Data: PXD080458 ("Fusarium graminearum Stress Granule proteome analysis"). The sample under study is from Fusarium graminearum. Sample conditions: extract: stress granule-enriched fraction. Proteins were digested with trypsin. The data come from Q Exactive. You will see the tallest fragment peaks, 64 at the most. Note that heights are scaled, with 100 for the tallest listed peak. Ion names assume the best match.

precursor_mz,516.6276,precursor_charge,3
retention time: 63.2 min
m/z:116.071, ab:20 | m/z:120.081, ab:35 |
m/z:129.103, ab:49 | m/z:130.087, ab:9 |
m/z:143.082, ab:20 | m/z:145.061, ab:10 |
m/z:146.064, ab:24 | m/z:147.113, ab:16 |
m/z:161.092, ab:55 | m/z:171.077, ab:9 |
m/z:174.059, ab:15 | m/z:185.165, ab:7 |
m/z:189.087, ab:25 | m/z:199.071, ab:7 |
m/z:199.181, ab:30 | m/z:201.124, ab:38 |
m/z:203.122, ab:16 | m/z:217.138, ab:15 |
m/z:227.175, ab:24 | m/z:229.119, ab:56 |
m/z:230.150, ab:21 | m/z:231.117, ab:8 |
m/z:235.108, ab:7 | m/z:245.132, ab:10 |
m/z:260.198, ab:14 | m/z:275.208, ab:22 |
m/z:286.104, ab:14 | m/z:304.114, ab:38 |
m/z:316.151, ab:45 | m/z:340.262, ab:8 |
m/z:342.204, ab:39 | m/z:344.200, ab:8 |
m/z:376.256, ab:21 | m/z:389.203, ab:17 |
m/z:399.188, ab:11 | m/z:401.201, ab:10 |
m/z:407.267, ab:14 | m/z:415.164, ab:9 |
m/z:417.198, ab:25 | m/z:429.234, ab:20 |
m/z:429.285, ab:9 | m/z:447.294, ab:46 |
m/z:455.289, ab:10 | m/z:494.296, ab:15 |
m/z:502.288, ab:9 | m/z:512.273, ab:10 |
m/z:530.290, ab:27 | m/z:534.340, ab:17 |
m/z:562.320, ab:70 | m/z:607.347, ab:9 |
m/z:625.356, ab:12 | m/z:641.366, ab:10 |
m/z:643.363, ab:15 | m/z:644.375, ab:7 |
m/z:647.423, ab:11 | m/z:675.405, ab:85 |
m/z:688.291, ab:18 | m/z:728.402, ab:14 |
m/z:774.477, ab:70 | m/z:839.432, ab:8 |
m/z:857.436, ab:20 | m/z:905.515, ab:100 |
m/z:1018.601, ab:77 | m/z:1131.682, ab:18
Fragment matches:
147.11 y1 +K
275.21 y2 +K
376.26 y3 +T
447.29 y4 +A
562.32 y5 +D
675.41 y6 +L
774.48 y7 +V
905.52 y8 +M
1018.60 y9 +L
1131.68 y10 +I
189.09 b2 +TS
304.11 b3 +D
417.20 b4 +L
643.36 b6 +IL
129.10 y1-H2O
130.09 y1-NH3
429.29 y4-H2O
171.08 b2-H2O
286.10 b3-H2O
399.19 b4-H2O
512.27 b5-H2O
625.36 b6-H2O
161.09 a2
389.20 a4
199.18 int(LI-CO)
201.12 int(DL-CO)
203.12 int(MV-CO)
217.14 int(LM-CO)
227.18 int(LI)
229.12 int(DL)
230.15 int(TK)
231.12 int(MV)
245.13 int(LM)
316.15 int(SDL)
340.26 int(LIL)
342.20 int(DLI)
344.20 int(LMV)
401.20 int(LDAT)
429.23 int(SDLI)
455.29 int(DLIL)
Likeliest peptide: TSDLILMVLDATKK [0.99]
Chemical formula: C68H122N16O22S
Share of listed intensity explained: 77%
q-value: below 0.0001
Protein match: Uncharacterized protein (FUG_LOCUS89403, A0A2H3HL50)
Position in protein: 141-154
Observed mass: 1546.861 Da